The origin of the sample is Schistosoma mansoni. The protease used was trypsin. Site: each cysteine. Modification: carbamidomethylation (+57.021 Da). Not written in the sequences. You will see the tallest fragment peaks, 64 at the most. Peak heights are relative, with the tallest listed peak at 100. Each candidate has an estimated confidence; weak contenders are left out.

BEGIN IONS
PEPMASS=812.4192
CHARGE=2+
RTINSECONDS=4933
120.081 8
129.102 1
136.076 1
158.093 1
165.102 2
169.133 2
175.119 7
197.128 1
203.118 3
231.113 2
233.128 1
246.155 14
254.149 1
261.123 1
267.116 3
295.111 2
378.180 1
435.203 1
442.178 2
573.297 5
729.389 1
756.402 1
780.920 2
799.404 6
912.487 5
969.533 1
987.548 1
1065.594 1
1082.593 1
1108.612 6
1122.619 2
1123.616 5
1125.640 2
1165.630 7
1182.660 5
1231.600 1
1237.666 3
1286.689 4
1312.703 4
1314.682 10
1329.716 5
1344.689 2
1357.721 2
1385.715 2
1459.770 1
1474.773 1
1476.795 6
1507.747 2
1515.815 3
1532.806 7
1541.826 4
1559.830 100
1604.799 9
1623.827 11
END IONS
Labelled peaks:
  175.119 y1
  246.155 y2
  573.297 y5
  729.389 y6
  1125.640 y10
  1182.660 y11
  1329.716 y12
  1476.795 y13
  295.111 b2
  442.178 b3
  158.093 y1-NH3
  799.404 y7-NH3
  912.487 y8-NH3
  1108.612 y10-NH3
  1165.630 y11-NH3
  1312.703 y12-NH3
  1459.770 y13-NH3
  231.113 b2-CH4SO
  378.180 b3-CH4SO
  435.203 b4-CH4SO
  1314.682 b12-CH4SO
  1385.715 b13-CH4SO
  267.116 a2
  1623.827 prec
  254.149 internal-GPV
  120.081 Imm-F
Matches: {"M(+15.99)FFGPVISRPTEAR": "99%"}
Mods: oxidation on M1 | Elemental formula: C73H114N20O20S | Calculated mass: 1622.8239 Da | Precursor mass error: -0.0 ppm | Matched intensity: 41% | Bond coverage: 8 of 13 | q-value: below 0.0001 | Source protein: EF-hand domain-containing protein (A0A5K4FCA5) | Location: 373-386